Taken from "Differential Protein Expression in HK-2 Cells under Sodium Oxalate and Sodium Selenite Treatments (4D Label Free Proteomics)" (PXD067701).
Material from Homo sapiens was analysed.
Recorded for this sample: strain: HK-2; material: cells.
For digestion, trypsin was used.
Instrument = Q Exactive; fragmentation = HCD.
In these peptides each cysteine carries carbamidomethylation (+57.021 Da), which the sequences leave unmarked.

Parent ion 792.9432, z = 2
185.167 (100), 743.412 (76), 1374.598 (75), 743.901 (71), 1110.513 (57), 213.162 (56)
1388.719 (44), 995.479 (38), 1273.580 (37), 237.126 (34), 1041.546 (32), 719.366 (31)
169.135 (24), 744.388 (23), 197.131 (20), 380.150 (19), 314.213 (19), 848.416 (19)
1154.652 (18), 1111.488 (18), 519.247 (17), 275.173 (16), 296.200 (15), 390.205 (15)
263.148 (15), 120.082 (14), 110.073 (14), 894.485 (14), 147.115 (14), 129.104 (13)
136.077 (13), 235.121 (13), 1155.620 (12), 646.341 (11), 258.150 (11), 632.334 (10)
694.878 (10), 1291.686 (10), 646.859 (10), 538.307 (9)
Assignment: VPPHLFAVADTVYR (confidence 75%)
Peak identities: 538.307: y4, 894.485: y8, 1041.546: y9, 1154.652: y10, 1291.686: y11, 646.341: y11 2+, 1388.719: y12, 694.878: y12 2+, 743.412: y13 2+, 197.131: b2, 169.135: a2, 110.073: imm. H, 120.082: imm. F, 136.077: imm. Y